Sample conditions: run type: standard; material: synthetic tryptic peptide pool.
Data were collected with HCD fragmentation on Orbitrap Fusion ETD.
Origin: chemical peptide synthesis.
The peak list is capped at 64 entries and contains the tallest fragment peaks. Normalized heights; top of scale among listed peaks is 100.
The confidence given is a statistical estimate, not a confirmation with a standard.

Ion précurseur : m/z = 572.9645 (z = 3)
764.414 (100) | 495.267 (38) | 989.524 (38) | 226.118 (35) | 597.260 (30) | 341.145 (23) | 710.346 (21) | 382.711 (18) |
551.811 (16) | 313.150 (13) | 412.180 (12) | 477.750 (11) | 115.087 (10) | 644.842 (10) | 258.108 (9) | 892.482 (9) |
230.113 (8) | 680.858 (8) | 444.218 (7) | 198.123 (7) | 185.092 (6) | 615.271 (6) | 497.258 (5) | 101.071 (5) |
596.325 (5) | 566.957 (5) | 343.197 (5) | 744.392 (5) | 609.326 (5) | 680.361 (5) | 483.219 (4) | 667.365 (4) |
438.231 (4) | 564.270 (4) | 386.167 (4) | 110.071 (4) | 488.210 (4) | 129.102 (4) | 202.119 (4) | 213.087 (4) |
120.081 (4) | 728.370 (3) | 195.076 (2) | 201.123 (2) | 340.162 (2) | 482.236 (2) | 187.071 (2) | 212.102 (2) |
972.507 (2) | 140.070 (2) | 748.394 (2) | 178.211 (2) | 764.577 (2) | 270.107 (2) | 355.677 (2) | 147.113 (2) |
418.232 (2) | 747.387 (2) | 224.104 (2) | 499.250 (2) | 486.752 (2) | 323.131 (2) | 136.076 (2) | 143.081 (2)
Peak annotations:
a1	101.071
imm H	110.071
int AA-CO	115.087
int AA	143.081
y2-NH3	187.071
int PQ-CO	198.123
a2	202.119
b2-H2O	212.102
b2-NH3	213.087
int PQ	226.118
b2	230.113
int AAD	258.108
b3-NH3	270.107
b4-H2O	340.162
y7++	382.711
b5-NH3	412.180
y8-NH3++	438.231
b6-H2O	482.236
b6-NH3	483.219
y9-NH3++	486.752
y9++	495.267
y4	497.258
y10++	551.811
p-H2O+++	566.957
y5	596.325
b7-H2O	597.260
y11++	609.326
b7	615.271
y12++	644.842
y6	667.365
y13++	680.361
b8-H2O	710.346
b8	728.370
y15++	744.392
y7-NH3	747.387
b15-H2O++	748.394
y7	764.414
y8	892.482
y9-NH3	972.507
y9	989.524
Rank 1: QTGAAADIPQPAVRHQG [99%]
Modified residues: none
Molecular formula: C72H117N25O24
Calculated mass: 1715.8703 Da
Bonds covered: 11 of 16
Specificity: one end was not made by the enzyme
Order not shown by the fragments: Q1-T2, G3-A4, R14-G17